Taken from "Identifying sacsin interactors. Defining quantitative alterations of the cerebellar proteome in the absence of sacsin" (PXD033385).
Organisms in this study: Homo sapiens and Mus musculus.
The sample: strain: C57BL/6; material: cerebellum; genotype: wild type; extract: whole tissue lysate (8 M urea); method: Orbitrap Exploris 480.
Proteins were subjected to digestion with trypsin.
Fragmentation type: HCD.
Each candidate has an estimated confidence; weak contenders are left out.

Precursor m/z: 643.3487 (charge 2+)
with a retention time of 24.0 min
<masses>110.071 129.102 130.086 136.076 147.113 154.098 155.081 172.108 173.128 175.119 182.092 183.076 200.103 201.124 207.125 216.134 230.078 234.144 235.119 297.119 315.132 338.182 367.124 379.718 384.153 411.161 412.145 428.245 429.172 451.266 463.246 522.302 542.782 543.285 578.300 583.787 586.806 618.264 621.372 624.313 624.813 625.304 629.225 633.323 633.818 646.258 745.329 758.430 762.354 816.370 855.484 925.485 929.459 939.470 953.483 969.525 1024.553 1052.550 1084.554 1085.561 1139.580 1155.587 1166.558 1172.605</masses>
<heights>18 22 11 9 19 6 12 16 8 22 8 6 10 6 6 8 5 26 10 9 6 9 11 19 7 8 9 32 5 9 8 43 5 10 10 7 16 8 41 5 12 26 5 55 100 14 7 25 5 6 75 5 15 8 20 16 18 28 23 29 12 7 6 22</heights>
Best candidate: ISGVNRYYVSK, 99%
PTMs: none | Formula: C58H92N16O17 | Theoretical neutral mass: 1284.6826 Da | Error: +0.2 ppm | Backbone bonds with an ion: 5 of 10 | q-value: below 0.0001 | Protein match: NADH dehydrogenase [ubiquinone] 1 alpha subcomplex subunit 1 (Ndufa1, O35683) | Position in protein: 54-64 | Taxon: Mus musculus | Observed mass: 1284.683 Da | Order not fixed by the main ion series: G3-Y8
Fragment ions: y1 147.113, y2 234.144, y9²⁺ 543.285, y10 1172.605, y10²⁺ 586.806, b2 201.124, b8 953.483, b9 1052.550, b10 1139.580, y1-H2O 129.102, y1-NH3 130.086, y2-H2O 216.134, y10-NH3 1155.587, a2 173.128, a8 925.485, a9 1024.553, imm Y 136.076